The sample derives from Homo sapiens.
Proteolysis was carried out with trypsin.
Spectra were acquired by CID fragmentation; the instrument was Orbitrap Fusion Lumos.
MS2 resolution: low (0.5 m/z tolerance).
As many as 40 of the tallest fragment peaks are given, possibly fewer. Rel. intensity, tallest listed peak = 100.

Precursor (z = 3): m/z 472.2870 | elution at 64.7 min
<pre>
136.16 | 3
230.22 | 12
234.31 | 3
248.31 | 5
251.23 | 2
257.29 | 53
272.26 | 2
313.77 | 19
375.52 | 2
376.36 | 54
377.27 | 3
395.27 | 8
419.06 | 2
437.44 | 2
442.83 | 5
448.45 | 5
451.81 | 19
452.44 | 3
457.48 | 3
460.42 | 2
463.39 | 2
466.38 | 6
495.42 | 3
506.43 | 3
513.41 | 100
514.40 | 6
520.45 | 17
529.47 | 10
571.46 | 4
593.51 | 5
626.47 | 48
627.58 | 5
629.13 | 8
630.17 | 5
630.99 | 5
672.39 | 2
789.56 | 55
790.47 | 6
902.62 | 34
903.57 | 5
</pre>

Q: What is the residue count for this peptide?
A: Residue count: 8.

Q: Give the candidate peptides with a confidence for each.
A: {"[+229.1629]-PGELYIHK[+229.1629]": "confident"}

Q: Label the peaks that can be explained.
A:
y2 or b3	513.41
y4 or b5	789.56
y1	376.36
y2²⁺ or b3²⁺	257.29
y3 or b4	626.47
y5 or b6	902.62
b6²⁺ or y5²⁺	451.81
b4²⁺ or y3²⁺	313.77
b7²⁺	520.45
y1 isotope	377.27
immonium Y	136.16